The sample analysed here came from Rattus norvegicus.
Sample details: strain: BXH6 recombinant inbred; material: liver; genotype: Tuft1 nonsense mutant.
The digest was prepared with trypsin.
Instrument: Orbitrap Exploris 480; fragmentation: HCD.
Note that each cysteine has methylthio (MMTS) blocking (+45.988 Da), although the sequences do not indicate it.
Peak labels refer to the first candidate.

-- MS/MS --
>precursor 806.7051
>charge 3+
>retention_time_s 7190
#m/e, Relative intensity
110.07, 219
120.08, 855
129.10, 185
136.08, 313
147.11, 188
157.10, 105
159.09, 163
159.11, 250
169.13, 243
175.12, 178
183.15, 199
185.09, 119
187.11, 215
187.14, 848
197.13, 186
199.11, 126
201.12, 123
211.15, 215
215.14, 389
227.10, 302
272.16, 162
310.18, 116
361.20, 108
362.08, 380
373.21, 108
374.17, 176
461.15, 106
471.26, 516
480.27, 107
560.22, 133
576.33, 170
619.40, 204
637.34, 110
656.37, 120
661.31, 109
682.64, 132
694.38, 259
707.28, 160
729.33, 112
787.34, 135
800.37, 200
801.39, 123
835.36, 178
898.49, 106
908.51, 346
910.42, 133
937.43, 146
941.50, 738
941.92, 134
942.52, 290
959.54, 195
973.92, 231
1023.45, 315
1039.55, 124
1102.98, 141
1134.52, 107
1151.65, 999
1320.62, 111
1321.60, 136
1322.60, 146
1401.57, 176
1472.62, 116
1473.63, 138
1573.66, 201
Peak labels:
110.07 immonium H
120.08 immonium F
136.08 immonium Y
159.09 immonium W
175.12 y1
187.14 a2
197.13 b2-H2O
215.14 b2
272.16 b3
361.20 y2
373.21 b4
374.17 internal PEF
787.34 y12++
800.37 y5
937.43 y6
1023.45 y16++
1401.57 y10
1472.62 y11
1473.63 y11 M+1
1573.66 y12
First choice: TLGTPEFVTATDCVHYFEWR (confidence 99%)
Mods: only the fixed ones; Elemental formula: C110H156N26O32S2; Monoisotopic mass: 2417.0820 Da; Precursor mass error: +4.7 ppm; Matched intensity: 36%; Protein match: Cation-independent mannose-6-phosphate receptor (Igf2r, G3V824); Protein positions: 130-149; Order not shown by the fragments: T1-L2, P5-V8, T11-V14, Y16-E18